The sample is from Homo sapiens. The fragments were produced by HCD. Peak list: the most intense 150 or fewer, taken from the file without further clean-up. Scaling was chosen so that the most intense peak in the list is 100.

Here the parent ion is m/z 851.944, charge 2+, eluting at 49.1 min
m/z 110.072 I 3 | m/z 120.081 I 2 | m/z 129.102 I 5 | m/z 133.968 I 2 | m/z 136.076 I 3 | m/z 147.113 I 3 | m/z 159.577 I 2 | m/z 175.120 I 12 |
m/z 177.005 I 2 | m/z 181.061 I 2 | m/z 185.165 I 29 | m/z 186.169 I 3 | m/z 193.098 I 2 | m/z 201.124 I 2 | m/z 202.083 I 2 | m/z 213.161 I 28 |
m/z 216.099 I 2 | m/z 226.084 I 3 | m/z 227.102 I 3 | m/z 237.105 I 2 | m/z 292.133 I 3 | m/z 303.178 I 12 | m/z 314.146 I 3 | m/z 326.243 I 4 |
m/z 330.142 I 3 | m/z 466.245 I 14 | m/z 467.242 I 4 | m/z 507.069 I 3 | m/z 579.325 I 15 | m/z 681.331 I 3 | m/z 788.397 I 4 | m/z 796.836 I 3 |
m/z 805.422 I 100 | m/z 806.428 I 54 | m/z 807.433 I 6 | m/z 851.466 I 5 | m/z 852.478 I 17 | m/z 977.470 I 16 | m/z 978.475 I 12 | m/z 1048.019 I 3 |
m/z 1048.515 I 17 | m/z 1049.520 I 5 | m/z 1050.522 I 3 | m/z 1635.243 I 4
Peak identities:
mz,ion
175.120,y1
303.178,y2
466.245,y3
579.325,y4
805.422,y6
977.470,y8
1048.515,y9
213.161,b2
326.243,b3
788.397,y6-NH3
185.165,a2
201.124,LS internal
202.083,SN internal
227.102,PE internal
314.146,NQA internal
330.142,SNQ internal
136.076,Y immonium
186.169,a2 isotope
806.428,y6 isotope
807.433,y6 2nd isotope
978.475,y8 isotope
1049.520,y9 isotope
1050.522,y9 2nd isotope
Likeliest peptide: VILSNQAGDPELYQR
Confidence in the match: near certain
Other possibilities: none
Mods: none; Formula: C74H119N21O25; Cleavages seen: 9 of 14; From protein: Protein transport protein Sec16B (SEC16B, Q96JE7); Precursor neutral mass: 1701.873 Da